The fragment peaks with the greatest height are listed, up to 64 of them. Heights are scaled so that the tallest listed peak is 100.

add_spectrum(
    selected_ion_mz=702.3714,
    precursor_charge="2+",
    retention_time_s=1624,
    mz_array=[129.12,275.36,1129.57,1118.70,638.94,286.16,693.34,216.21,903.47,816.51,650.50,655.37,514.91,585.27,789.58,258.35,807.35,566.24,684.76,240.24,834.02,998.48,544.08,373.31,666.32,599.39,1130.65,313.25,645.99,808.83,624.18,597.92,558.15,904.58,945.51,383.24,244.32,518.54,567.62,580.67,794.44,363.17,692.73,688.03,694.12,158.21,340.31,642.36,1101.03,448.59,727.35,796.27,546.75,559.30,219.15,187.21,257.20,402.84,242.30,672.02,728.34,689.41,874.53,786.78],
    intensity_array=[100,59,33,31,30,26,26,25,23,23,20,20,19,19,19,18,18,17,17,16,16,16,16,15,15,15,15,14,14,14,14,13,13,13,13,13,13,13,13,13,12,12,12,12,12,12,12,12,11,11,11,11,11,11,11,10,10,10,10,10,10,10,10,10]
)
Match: EGVSKDEAEALKK
Match probability: 0.99
Alternatives: none
Formula: C59H102N16O23; Monoisotopic mass: 1402.7304 Da; Share of listed intensity explained: 42%
Ions assigned:
129.12  y1-H2O
187.21  b2
257.20  y2-H2O
258.35  a3 or y2-NH3
275.36  y2
286.16  b3
373.31  b4
599.39  b6-NH3
693.34  precursor-H2O(2+)
727.35  b7-H2O
816.51  b8
903.47  y8
904.58  y8 13C
945.51  b9
998.48  b10-H2O
1118.70  y10
1129.57  b11
1130.65  b11 13C

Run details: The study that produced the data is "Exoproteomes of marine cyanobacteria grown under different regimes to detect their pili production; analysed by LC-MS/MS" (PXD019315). This one is from Synechococcus sp. Sample conditions: strain: WH7803; genotype: wild type; medium: ASW medium. Digestion: trypsin. Data were collected with HCD fragmentation on Orbitrap Fusion. Fragment tolerance: 0.5 m/z.